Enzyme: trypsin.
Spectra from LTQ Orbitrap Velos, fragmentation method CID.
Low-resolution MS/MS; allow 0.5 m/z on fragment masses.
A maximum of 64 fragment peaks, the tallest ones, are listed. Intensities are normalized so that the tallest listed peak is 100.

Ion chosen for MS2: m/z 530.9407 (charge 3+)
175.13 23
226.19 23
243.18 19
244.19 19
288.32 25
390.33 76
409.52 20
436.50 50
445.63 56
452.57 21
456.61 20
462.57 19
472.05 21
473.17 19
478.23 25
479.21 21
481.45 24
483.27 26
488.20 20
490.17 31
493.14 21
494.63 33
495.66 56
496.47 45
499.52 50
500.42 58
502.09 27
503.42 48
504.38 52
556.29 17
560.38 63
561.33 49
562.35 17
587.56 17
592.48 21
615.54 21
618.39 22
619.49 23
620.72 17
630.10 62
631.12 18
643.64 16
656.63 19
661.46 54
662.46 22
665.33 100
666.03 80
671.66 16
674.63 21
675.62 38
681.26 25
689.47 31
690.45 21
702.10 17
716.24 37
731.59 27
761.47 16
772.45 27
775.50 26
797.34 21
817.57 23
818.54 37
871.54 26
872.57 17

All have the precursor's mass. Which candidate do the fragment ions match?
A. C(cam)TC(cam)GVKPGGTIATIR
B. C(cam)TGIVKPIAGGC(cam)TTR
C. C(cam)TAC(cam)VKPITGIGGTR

Option C.

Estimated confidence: near certain
Annotated peaks:
- 175.13: y1
- 390.33: y4
- 503.42: y5
- 560.38: y6
- 661.46: y7
- 871.54: y9
- 436.50: y9 2+
- 500.42: y10 2+
- 665.33: y13 2+
- 716.24: y14 2+
- 493.14: b4
- 817.57: b7
- 409.52: b7 2+
- 244.19: b2-H2O
- 592.48: b5 or b11-H2O 2+
- 630.10: y12 2+ or b12 2+
- 662.46: y7 isotope
- 872.57: y9 isotope